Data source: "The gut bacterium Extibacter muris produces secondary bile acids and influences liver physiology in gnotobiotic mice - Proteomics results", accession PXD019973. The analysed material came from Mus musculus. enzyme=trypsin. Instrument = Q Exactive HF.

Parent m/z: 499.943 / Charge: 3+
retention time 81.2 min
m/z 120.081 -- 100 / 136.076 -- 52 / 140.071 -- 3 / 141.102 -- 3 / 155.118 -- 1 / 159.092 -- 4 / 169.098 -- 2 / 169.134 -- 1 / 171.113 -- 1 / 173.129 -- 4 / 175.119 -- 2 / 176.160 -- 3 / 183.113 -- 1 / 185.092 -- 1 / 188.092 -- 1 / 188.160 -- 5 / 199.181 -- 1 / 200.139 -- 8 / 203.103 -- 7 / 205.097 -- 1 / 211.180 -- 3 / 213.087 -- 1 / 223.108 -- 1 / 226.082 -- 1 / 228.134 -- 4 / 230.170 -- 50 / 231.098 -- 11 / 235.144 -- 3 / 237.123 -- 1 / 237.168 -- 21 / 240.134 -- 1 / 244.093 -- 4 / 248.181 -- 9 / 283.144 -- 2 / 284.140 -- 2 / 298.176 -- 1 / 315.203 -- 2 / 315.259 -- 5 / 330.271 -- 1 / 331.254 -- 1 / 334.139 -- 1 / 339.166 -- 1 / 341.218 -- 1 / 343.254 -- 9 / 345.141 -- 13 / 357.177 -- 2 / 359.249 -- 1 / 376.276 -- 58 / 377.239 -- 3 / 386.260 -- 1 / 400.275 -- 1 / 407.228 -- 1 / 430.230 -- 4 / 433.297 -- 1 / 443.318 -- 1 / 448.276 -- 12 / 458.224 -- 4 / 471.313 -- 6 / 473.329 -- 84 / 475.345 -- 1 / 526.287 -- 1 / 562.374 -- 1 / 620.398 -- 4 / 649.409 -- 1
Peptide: TENLLGSYFPK(tmt) (99%)
PTMs: a TMT 6/10/11-plex tag on K11 | Cleavages seen: 6 of 10 | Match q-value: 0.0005 | Protein match: Proteasome activator complex subunit 1 (Psme1, P97371) | Protein positions: 25-35 | Neutral mass: 1496.807 Da | Order taken from the database: T1-E2, L5-Y8
Matched peaks:
- 120.081: imm. F
- 136.076: imm. Y
- 171.113: int LG
- 200.139: int NL-CO
- 203.103: a2
- 213.087: b2-H2O
- 226.082: int EN-H2O
- 228.134: int NL
- 230.170: intact tag
- 231.098: b2
- 237.168: y2²⁺
- 244.093: int EN
- 339.166: int ENL-H2O
- 341.218: int NLL
- 345.141: b3
- 357.177: int ENL
- 359.249: y1-NH3
- 376.276: y1
- 430.230: a4
- 458.224: b4
- 473.329: y2
- 620.398: y3